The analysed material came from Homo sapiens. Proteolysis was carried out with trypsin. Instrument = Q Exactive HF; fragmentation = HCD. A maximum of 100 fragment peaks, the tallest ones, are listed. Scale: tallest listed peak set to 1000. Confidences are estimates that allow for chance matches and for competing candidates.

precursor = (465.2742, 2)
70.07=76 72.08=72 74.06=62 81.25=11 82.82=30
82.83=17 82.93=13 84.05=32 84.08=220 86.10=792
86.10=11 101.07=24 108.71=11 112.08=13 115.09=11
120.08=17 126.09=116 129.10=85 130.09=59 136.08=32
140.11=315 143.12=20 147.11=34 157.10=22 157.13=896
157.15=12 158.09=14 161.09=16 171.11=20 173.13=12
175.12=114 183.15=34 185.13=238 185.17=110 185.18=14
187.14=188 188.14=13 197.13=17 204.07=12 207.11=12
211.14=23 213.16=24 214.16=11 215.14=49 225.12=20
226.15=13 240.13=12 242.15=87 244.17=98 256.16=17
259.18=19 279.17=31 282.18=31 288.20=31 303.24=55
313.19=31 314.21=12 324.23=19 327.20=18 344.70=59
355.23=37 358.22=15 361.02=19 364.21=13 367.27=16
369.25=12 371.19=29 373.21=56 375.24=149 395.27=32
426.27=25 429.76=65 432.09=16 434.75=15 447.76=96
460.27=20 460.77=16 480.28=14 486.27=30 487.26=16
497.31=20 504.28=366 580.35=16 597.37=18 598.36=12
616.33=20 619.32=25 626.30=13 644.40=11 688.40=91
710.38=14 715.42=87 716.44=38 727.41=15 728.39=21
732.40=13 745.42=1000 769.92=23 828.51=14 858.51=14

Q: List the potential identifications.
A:
1. ALGK[Propionyl]ESLR, 90%

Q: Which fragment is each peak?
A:
mz,ion
84.05,imm. E-H2O
86.10,imm. L/I
143.12,internal-LG-CO
157.13,a2
158.09,y1-NH3
171.11,internal-LG
175.12,y1
185.13,b2
214.16,a3
242.15,b3
288.20,y2
344.70,y5^2
355.23,internal-LGK[Propionyl]
364.21,y6-H2O^2
371.19,internal-GK[Propionyl]E
373.21,y6^2
375.24,y3
426.27,b4
429.76,y7^2
486.27,y4-H2O
504.28,y4
688.40,y5
727.41,y6-H2O
728.39,y6-NH3
745.42,y6
858.51,y7

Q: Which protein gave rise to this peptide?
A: Galactokinase (GALK1, P51570), residues 249 to 256.

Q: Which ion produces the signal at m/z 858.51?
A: The peak at m/z 858.51 belongs to y7, i.e. the last 7 residues (LGKESLR), charge 1+.